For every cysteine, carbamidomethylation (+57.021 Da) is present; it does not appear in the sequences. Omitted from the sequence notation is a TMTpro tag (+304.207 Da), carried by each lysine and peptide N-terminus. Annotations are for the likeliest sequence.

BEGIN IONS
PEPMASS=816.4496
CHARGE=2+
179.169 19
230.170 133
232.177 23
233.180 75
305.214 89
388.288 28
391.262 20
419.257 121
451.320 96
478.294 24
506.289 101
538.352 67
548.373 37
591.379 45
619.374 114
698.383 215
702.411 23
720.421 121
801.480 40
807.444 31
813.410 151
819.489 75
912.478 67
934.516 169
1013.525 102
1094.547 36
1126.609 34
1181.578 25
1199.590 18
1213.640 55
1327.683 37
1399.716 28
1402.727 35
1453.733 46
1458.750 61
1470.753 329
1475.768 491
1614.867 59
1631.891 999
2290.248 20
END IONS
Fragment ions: 305.214 tag ion; 391.262 a1+; 419.257 b1+; 451.320 y1+; 478.294 a2+; 506.289 b2+; 538.352 y2+; 591.379 a3+; 619.374 b3+; 698.383 y3+; 702.411 b4-H2O+; 720.421 b4+; 801.480 b5-H2O+; 807.444 precursor-H2O++; 813.410 y4+; 819.489 b5+; 912.478 y5+; 934.516 b6+; 1013.525 y6+; 1094.547 b7+; 1126.609 y7+; 1181.578 b8+; 1213.640 y8+; 1631.891 precursor+
Best candidate: NSLTVDCSK
Match confidence: 0.99
Calculated mass: 1630.8846 Da
Error: +0.1 ppm
Intensity explained: 66%
Cleavages seen: 8 of 8
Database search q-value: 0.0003
Protein's organism: Python bivittatus
Precursor neutral mass: 1630.885 Da

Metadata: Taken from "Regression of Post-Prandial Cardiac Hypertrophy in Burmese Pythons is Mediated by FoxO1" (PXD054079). The material is from Python bivittatus. The protease used was trypsin. The peptides were measured on Q Exactive HF-X. Note that fragments of known charge are reported as if singly charged.